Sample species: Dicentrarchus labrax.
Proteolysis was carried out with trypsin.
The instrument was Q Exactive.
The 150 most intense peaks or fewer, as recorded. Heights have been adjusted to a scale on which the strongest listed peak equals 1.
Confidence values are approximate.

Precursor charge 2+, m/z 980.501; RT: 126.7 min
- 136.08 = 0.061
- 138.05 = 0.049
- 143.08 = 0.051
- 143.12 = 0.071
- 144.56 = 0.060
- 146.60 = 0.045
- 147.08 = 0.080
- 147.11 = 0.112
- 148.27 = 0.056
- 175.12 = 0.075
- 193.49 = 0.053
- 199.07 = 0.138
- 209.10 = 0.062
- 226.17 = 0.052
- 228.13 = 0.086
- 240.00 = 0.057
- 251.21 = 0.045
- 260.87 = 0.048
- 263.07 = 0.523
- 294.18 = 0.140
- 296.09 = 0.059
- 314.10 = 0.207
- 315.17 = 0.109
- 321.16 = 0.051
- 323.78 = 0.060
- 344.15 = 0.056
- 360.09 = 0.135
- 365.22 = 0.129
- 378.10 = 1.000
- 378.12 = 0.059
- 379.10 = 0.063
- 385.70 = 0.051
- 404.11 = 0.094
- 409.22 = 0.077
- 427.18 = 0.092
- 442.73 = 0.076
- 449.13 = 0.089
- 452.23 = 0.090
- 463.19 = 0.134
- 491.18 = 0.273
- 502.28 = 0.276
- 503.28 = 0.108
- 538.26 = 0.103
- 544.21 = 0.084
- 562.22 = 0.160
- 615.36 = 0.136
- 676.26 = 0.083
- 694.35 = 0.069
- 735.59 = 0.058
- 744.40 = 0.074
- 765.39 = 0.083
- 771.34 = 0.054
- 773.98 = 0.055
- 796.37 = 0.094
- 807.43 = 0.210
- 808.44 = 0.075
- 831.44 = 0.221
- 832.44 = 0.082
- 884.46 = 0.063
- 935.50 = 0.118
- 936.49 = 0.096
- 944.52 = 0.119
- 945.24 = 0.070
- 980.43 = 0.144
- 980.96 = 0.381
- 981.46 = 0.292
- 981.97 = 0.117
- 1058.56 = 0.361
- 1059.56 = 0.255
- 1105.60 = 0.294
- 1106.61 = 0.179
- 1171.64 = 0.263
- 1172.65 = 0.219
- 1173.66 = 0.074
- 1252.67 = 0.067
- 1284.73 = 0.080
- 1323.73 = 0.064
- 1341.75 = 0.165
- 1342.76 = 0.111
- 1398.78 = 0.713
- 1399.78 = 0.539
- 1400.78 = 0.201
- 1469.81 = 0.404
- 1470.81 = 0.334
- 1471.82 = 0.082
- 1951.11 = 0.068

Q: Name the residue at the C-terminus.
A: K (lysine).

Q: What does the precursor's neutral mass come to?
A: By the relation M = (m/z − 1.00728) × 2, M is 1958.987 Da.

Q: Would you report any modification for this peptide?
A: Yes, oxidation on M1.

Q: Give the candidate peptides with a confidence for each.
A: M(ox)DDLAGGLINLSELHAFK [90%]

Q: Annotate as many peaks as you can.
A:
- 147.11: y1
- 199.07: b2-CH4SO
- 209.10: int. HA
- 228.13: int. IN
- 263.07: b2
- 294.18: y2
- 314.10: b3-CH4SO
- 315.17: int. NLS
- 344.15: int. DDL
- 360.09: b3-H2O
- 365.22: y3
- 378.10: b3
- 379.10: b3 13C
- 427.18: b4-CH4SO
- 463.19: a4
- 491.18: b4
- 502.28: y4
- 503.28: y4 13C
- 544.21: b5-H2O
- 562.22: b5
- 615.36: y5
- 676.26: b7
- 744.40: y6
- 831.44: y7
- 832.44: y7 13C
- 944.52: y8
- 1058.56: y9
- 1059.56: y9 13C
- 1171.64: y10
- 1172.65: y10 13C
- 1173.66: y10 13C2
- 1284.73: y11
- 1341.75: y12
- 1342.76: y12 13C
- 1398.78: y13
- 1399.78: y13 13C
- 1400.78: y13 13C2
- 1469.81: y14
- 1470.81: y14 13C
- 1471.82: y14 13C2

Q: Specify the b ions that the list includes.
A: b2, b3, b4, b5 and b7.

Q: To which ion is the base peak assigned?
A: That's b3 at m/z 378.10, in other words the first 3 residues (MDD), charge 1+.

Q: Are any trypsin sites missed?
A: The peptide contains none.